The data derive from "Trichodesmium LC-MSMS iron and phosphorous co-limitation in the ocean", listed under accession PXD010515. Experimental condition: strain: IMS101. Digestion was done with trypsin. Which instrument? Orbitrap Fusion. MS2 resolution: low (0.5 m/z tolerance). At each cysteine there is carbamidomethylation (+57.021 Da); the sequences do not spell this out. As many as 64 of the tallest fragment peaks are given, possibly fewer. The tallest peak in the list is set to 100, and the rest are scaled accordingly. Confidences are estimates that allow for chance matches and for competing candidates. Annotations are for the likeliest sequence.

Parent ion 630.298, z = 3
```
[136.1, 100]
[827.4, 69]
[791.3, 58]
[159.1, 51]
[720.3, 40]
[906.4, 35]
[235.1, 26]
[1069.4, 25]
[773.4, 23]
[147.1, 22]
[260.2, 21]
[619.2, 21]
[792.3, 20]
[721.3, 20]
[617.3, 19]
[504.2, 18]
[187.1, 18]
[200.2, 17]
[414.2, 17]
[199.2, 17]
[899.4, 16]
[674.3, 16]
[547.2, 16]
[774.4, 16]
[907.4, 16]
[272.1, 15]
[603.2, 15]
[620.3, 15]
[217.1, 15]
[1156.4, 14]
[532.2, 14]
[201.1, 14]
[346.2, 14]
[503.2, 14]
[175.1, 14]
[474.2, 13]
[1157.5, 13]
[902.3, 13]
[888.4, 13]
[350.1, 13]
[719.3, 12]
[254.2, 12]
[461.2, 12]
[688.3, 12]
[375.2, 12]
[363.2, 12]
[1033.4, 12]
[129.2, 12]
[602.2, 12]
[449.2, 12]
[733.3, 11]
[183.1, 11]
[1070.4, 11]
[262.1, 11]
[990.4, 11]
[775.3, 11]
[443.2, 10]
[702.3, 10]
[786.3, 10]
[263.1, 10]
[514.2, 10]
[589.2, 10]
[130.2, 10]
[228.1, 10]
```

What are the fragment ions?
  147.1 y1 +K
  260.2 y2 +L
  375.2 y3 +D
  504.2 y4 +E
  619.2 y5 +D
  720.3 y6 +T
  791.3 y7 +A
  906.4 y8 +D
  1069.4 y9 +Y
  1156.4 y10 +S
  187.1 b2 +SV
  350.1 b3 +Y
  449.2 b4 +V
  733.3 b7 +GNL
  702.3 y6-18
  888.4 y8-18
  603.2 b6-17
  159.1 a2
  602.2 y5-17 or b6-18
  136.1 Imm-Y
  721.3 y6 iso1
  792.3 y7 iso1
  907.4 y8 iso1
  1070.4 y9 iso1

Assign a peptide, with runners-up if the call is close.
SVYVGNLSYDATDEDLK (confidence 0.99)

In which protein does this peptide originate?
RNA-binding region RNP-1 (Tery_1863, Q114F5), residues 2 to 18.

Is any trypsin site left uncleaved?
There are none.

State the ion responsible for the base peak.
The ion at m/z 136.1 is Imm-Y, corresponding to the immonium ion of tyrosine.